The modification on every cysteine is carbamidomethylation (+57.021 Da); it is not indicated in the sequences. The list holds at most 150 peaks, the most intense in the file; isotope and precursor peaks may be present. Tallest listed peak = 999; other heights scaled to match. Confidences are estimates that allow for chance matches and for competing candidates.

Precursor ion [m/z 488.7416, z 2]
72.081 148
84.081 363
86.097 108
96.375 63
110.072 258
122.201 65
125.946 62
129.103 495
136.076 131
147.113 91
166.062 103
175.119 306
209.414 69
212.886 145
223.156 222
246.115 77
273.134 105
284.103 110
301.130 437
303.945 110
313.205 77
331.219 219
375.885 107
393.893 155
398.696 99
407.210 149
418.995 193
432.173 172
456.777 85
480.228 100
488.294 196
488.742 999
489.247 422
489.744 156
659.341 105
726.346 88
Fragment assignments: 175.119 is y1, 331.219 is y2, 407.210 is y6^2, 301.130 is b2, 432.173 is b3, 659.341 is y5-NH3, 398.696 is y6-NH3^2, 273.134 is a2, 480.228 is precursor-NH3^2, 488.742 is precursor^2, 72.081 is imm V, 110.072 is imm H, 136.076 is imm Y, 489.247 is precursor^2 iso1
Candidate peptides:
#1 YHMVDRR [98%]
PTMs: none; Chemical formula: C41H65N15O11S; Monoisotopic mass: 975.4709 Da; Precursor error: -2.3 ppm; Intensity explained: 54%; Source protein: Transforming growth factor-beta-induced protein ig-h3 (Tgfbi, P82198); Taxon: Mus musculus; Measured neutral mass: 975.469 Da; Residues whose order the peaks leave open: V4-D5

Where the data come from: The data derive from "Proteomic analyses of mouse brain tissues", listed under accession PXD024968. The sample is from Mus musculus. The study examines brain proteome changes in a creatine transporter (Slc6a8) knockout mouse model of creatine transporter deficiency and the effect of intranasal dodecyl creatine ester treatment. Label-free proteomics was done on cortex, hippocampus, cerebellum, brain stem and muscle from wild-type, vehicle-treated knockout and treated knockout mice (8 per group). This run set holds vehicle-treated knockout and wild-type mice. enzyme=trypsin. Spectra from Q Exactive HF, fragmentation method HCD.